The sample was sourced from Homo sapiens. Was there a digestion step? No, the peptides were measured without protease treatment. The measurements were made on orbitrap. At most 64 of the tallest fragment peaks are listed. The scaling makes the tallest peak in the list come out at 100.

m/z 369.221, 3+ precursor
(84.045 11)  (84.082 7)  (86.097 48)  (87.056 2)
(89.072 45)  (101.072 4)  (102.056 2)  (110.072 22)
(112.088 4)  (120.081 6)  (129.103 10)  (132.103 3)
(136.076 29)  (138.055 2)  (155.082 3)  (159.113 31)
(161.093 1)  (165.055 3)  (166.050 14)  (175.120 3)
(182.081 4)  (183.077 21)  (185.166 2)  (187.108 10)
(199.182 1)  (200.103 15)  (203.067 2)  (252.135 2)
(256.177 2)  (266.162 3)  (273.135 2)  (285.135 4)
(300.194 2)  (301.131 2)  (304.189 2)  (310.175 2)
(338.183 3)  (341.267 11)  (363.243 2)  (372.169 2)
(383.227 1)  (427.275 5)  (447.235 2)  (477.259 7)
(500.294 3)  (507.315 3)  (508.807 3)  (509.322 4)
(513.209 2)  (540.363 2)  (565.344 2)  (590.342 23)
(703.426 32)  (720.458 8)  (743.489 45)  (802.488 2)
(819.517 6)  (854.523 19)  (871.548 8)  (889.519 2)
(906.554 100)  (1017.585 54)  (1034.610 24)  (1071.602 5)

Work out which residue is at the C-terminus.
That is tyrosine (Y).

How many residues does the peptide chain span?
9 residues long.

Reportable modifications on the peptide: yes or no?
No modifications to list.

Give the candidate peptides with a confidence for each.
1. AQSVILRRY (0.99)

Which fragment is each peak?
84.045 Q-NH3 immonium
86.097 L/I immonium
101.072 Q immonium
112.088 R-NH3 immonium
136.076 Y immonium
159.113 int SV-CO
182.081 y1
183.077 b2-NH3
187.108 int SV
200.103 b2
300.194 int SVI
304.189 y4^2+
338.183 y2
477.259 y3-NH3
508.807 y8-H2O^2+
590.342 y4-NH3
703.426 y5-NH3
720.458 y5
802.488 y6-NH3
819.517 y6
889.519 y7-NH3
906.554 y7
1017.585 y8-NH3
1034.610 y8

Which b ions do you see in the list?
b2.

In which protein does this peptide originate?
Protein DENND6A (DENND6A, Q8IWF6), residues 431 to 439.

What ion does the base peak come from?
Ion: y7. m/z: 906.554. Corresponds to the last 7 residues (SVILRRY), charge 1+.

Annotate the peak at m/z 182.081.
mz=182.081; ion=y1; description=the last residue (Y), charge 1+